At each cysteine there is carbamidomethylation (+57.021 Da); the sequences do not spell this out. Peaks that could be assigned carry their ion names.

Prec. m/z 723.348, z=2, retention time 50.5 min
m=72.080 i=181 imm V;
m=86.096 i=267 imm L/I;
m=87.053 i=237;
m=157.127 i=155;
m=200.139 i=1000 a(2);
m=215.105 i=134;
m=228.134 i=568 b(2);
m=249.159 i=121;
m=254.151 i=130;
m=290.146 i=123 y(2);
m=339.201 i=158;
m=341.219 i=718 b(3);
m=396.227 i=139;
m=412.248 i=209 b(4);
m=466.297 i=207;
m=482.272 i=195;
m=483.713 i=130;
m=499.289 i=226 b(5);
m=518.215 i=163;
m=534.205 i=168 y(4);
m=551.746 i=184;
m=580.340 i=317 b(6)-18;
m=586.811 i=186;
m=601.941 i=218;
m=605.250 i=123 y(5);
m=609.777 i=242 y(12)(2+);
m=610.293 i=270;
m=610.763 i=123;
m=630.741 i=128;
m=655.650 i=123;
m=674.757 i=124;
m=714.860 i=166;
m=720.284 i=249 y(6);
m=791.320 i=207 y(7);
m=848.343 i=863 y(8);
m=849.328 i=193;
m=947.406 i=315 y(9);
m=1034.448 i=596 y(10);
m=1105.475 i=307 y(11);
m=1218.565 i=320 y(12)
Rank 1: NILASVGADADEDR
Confidence in the match: firm, 99%
Mods: none | Molecular formula: C58H96N18O25 | Bond coverage: 10 of 13 | Protein: 60S acidic ribosomal protein P2-4 (L484_013777, W9QSW8) | Location: 25-38 | Measured neutral mass: 1444.681 Da | Order not shown by the fragments: N1-I2, D11-E12, D13-R14

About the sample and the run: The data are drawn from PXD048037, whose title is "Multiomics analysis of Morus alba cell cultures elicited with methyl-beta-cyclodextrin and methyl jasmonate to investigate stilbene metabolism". Organism(s): Morus alba. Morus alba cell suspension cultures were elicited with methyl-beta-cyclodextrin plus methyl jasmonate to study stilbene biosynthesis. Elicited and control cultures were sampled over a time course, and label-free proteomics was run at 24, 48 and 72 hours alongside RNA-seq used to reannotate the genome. Conditions of this sample: material: suspension culture cells; extract: total protein, phenol extraction, tryptic digest. Digestion enzyme: trypsin. Measured on 6550 iFunnel Q-TOF LC/MS (CID).